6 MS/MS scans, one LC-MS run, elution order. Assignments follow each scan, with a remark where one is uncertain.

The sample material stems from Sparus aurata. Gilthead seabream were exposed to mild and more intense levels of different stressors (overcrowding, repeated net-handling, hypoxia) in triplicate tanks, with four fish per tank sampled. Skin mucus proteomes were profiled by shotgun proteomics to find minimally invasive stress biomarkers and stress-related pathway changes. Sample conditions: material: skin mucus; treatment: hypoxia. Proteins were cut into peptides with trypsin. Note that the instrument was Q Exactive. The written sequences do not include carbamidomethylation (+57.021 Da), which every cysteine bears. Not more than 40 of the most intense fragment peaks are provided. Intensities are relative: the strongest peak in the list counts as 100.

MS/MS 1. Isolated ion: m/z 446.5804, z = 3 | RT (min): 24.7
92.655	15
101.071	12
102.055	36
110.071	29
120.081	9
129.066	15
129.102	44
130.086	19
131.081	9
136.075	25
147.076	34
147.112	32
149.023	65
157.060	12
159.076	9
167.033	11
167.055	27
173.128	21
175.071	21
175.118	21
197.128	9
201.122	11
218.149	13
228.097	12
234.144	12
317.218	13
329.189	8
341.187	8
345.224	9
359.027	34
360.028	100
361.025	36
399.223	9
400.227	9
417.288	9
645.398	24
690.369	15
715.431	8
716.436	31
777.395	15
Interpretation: RDEHTGAIIVAR (50%); alternatively GAKSYEMIIVAR (5%)
Different peptides fit this precursor.
Assignments for the leading candidate: 175.12 [y1]; 345.22 [y3]; 102.06 [immonium E]; 110.07 [immonium H]

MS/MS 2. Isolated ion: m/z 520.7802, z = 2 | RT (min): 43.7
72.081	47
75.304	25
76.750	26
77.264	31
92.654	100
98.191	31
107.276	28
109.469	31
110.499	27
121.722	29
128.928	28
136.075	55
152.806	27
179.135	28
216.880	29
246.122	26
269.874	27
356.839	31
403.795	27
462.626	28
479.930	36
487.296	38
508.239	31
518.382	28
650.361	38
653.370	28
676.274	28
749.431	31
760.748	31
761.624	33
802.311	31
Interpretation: QYVYLQAR (90%)
Molecular formula: C48H73N13O13 | Mass error: +0.7 ppm
Assignments: 487.30 [y4]; 650.36 [y5]; 749.43 [y6]; 72.08 [immonium V]; 136.08 [immonium Y]

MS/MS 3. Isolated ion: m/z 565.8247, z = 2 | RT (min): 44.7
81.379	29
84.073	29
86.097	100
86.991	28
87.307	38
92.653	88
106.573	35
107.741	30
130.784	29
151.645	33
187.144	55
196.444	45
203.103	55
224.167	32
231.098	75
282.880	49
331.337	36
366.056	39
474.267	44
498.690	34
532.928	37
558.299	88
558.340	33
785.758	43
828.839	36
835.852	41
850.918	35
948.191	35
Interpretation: TEITVLAQQK (30%); alternatively TELTVLAQQK (30%)
These differ only by I and L, which have the same mass.
Assignments for the leading candidate: 474.27 [y4]; 231.10 [b2]; 203.10 [a2]; 86.10 [immonium L/I]

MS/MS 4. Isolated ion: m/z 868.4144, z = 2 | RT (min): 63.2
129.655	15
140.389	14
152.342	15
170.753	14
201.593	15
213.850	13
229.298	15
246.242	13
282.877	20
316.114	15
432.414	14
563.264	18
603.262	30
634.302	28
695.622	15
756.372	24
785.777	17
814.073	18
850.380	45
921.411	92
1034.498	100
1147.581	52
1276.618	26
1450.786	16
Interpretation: VSSGEEILATDATDAEK (90%)
Molecular formula: C71H118N18O32 | Mass error: -1.0 ppm | Source protein: Family with sequence similarity 83 member Hb (fam83hb, A0A671UF93)
Assignments: 563.26 [y5]; 634.30 [y6]; 850.38 [y8]; 921.41 [y9]; 1034.50 [y10]; 1147.58 [y11]; 1276.62 [y12]; 316.11 [int GEE]

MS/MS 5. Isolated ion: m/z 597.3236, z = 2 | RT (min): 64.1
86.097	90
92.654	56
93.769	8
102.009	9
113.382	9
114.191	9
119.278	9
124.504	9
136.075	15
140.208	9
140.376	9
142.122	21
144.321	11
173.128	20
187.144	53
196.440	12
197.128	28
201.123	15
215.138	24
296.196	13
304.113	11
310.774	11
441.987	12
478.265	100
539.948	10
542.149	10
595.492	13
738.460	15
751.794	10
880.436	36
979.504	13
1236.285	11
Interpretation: ITVSSEVPFSK (90%)
Molecular formula: C54H88N12O18 | Mass error: -1.1 ppm
Assignments: 478.27 [y4]; 880.44 [y8]; 979.50 [y9]; 215.14 [b2]; 197.13 [b2-H2O]; 296.20 [b3-H2O]; 187.14 [a2]; 173.13 [int TV-CO]; 201.12 [int TV]; 304.11 [int SSE]; 86.10 [immonium L/I]

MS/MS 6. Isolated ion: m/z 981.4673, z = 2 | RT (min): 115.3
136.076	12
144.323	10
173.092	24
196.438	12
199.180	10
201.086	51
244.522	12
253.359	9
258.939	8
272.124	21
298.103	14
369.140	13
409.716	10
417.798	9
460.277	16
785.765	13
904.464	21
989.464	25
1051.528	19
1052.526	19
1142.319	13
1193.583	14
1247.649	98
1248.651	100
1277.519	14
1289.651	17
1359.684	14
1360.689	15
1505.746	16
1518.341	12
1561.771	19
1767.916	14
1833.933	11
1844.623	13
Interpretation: AEAEGEQPVFDSLEAELK (90%)
Molecular formula: C85H132N20O33 | Mass error: -3.3 ppm | Source protein: Plectin b (LOC115567390, A0A671WSJ2)
Assignments: 460.28 [y4]; 904.46 [y8]; 1051.53 [y9]; 1247.65 [y11]; 1561.77 [y14]; 201.09 [b2]; 272.12 [b3]; 173.09 [a2]; 1052.53 [y9 13C]; 1248.65 [y11 13C]